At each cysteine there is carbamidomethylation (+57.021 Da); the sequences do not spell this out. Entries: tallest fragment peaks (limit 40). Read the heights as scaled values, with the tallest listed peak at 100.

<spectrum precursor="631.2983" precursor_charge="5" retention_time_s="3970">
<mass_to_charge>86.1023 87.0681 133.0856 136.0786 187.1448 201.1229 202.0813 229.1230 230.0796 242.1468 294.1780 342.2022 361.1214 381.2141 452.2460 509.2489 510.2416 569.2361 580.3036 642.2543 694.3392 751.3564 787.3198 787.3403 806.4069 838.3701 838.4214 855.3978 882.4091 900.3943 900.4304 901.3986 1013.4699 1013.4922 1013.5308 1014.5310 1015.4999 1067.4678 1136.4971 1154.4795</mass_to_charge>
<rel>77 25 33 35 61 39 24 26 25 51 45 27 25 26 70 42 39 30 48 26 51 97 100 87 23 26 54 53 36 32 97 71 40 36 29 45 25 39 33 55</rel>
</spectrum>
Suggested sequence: AHSNVYDLLLQVMDNATLSDNSGNQASFK - 90%
Cleavages seen: 12 of 28; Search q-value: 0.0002; Neutral mass: 3151.455 Da; Stretches of unproven order: A1-V5, Y6-D7, L10-V12, M13-S19, D20-N21, S22-G23, F28-K29
Matched peaks:
136.0786	Y immonium
201.1229	int. LS
202.0813	int. SN
242.1468	int. LQ
294.1780	y2
342.2022	int. DLL
381.2141	y3
452.2460	y4
509.2489	b5
569.2361	y11-NH3++
580.3036	y5
694.3392	y6
787.3403	b7
838.4214	y8
882.4091	b8-H2O
900.3943	y17++
900.4304	b8
1013.4922	b9
1067.4678	y10
1136.4971	y11-H2O

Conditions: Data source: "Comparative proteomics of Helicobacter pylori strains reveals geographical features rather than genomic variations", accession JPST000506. Conditions of this sample: organism: Helicobacter pylori. The proteins had been digested by trypsin.